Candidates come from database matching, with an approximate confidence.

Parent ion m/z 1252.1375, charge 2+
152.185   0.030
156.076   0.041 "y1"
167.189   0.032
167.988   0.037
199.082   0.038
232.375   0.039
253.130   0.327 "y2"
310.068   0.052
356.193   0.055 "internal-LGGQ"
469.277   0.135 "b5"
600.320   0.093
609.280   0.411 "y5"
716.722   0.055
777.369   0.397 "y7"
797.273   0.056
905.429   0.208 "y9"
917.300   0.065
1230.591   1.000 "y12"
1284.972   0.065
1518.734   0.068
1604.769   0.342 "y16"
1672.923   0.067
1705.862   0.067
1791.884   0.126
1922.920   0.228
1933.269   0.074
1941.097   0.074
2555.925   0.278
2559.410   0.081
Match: ILGGQLMSVSSSLPVEGAPAPQMPH
How sure: probable, 90%
Theoretical neutral mass: 2502.2611 Da
Observed mass: 2502.260 Da

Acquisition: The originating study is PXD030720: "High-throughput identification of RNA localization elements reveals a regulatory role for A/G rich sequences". Source organism: Mus musculus. Digestion protease: trypsin. Data were collected on Q Exactive HF. The software merged each recognised isotope cluster into one peak at charge 1.